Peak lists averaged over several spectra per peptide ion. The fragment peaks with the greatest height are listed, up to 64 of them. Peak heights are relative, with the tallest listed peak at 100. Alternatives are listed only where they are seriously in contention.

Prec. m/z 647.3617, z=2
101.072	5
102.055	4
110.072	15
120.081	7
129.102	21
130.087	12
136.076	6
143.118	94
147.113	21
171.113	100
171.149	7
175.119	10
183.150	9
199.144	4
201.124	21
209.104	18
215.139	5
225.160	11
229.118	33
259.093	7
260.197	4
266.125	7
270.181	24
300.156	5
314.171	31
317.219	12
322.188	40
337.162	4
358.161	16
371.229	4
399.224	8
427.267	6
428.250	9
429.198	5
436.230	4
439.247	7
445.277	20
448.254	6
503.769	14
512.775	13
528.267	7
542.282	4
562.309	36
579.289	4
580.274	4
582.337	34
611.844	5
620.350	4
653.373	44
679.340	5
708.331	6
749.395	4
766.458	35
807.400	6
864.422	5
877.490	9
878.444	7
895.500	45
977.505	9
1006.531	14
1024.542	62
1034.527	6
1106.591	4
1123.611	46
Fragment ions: 147.113 is y1, 260.197 is y2, 317.219 is y3, 445.277 is y4, 582.337 is y5, 653.373 is y6, 766.458 is y7, 895.500 is y8, 448.254 is y8++, 1024.542 is y9, 512.775 is y9++, 1123.611 is y10, 562.309 is y10++, 611.844 is y11++, 171.113 is b2, 270.181 is b3, 399.224 is b4, 528.267 is b5, 977.505 is b9, 1034.527 is b10, 129.102 is y1-H2O, 130.087 is y1-NH3, 427.267 is y4-H2O, 428.250 is y4-NH3, 877.490 is y8-H2O, 439.247 is y8-H2O++, 1006.531 is y9-H2O, 503.769 is y9-H2O++, 1106.591 is y10-NH3, 143.118 is a2, 371.229 is a4, 171.149 is internal VV-CO, 199.144 is internal VV, 201.124 is internal VE-CO, 209.104 is internal AH, 229.118 is internal VE, 259.093 is internal EE, 266.125 is internal HQ, 314.171 is internal ELA, 322.188 is internal LAH, 337.162 is internal AHQ, 358.161 is internal VEE, 436.230 is internal HQGL, 101.072 is imm(Q), 102.055 is imm(E), 110.072 is imm(H)
Putative peptide: AVVEELAHQGLK (confidence 99%)
Modified residues: none
Theoretical neutral mass: 1292.7089 Da
Matched intensity: 90%
Backbone bonds with an ion: 11 of 11
Residues the ladder does not order: none

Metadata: Sample species: Escherichia coli. Fragmentation: HCD.